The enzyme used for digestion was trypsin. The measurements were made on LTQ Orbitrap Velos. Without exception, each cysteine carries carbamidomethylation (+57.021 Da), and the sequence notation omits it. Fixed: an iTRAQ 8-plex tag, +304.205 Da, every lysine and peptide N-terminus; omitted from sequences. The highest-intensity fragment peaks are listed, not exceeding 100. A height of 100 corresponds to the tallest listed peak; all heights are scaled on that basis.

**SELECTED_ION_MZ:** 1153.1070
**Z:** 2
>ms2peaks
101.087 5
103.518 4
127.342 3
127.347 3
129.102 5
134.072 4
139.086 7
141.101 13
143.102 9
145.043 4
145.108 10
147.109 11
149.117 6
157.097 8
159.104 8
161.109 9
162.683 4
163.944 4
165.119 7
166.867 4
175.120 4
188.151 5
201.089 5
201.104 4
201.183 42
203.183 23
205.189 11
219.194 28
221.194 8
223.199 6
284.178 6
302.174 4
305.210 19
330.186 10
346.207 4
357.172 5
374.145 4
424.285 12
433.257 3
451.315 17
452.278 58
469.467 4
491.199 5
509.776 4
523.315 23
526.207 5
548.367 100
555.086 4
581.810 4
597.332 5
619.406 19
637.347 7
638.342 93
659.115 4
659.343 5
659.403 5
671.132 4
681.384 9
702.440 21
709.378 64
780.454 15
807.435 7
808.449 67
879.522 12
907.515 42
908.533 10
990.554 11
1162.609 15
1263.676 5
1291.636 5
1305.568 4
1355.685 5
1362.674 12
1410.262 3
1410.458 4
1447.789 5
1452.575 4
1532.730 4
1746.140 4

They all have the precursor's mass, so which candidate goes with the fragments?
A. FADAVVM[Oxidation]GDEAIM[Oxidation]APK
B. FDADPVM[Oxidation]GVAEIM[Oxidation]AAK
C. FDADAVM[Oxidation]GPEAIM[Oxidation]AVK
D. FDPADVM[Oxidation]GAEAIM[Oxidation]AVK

Choose A, FADAVVM[Oxidation]GDEAIM[Oxidation]APK.

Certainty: 99%
What each peak is: 548.37 y2, 638.34 b3, 808.45 b5, 709.38 b4, 452.28 b1, 907.52 b6, 523.32 b2, 702.44 y4-CH4SO, 305.21 cleaved tag, 619.41 y3, 451.32 y1, 780.45 a5, 879.52 y5, 1362.67 b11-CH4SO, 424.29 a1, 990.55 b7-CH4SO, 681.38 a4, 1291.64 b10-CH4SO, 357.17 internal ADAV